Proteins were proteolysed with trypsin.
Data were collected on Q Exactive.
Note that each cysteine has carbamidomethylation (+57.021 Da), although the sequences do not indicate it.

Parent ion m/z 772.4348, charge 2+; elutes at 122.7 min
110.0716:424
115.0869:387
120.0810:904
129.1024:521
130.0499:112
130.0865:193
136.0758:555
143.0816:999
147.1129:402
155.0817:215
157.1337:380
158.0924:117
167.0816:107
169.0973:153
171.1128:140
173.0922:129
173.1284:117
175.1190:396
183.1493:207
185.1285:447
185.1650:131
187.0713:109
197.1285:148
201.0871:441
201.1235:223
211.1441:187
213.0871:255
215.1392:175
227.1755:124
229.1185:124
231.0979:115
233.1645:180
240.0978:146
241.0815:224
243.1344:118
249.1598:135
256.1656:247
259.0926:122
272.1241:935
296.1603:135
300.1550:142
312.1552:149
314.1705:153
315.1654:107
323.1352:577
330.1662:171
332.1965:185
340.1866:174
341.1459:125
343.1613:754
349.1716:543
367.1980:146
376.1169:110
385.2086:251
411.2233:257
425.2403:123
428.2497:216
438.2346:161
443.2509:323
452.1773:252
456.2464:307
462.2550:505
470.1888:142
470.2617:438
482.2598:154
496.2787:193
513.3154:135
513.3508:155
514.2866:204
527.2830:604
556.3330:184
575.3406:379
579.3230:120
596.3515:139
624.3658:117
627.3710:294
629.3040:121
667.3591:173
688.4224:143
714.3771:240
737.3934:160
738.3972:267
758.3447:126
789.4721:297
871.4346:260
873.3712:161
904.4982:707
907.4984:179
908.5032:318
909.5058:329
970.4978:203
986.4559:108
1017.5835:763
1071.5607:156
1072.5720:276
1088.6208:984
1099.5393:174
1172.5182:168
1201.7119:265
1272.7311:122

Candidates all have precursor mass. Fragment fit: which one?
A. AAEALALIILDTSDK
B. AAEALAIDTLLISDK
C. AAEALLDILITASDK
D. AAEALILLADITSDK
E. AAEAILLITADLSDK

Select B (AAEALAIDTLLISDK). Matching b and y ions: 12 for A, 16 for B, 9 for C, 9 for D and 10 for E.

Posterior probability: 0.99
What each peak is: b2 (143.0816); y10 (1088.6208); b3 (272.1241); y9 (1017.5835); b4 (343.1613); y8 (904.4982); b6 (527.2830); y3 (349.1716); y1-H2O (129.1024); y4 (462.2550); y1 (147.1129); a2 (115.0869); y5 (575.3406); internal IDTL (443.2509); b5 (456.2464); y7 (789.4721); y11 (1201.7119); internal AEAL (385.2086); internal ALA (256.1656); a5 (428.2497); y1-NH3 (130.0865); internal IDT (330.1662); b5-H2O (438.2346); internal EAL (314.1705); internal IDT-H2O (312.1552); y6 (688.4224); internal AID (300.1550); internal EAL-H2O (296.1603); y12 (1272.7311); a4 (315.1654)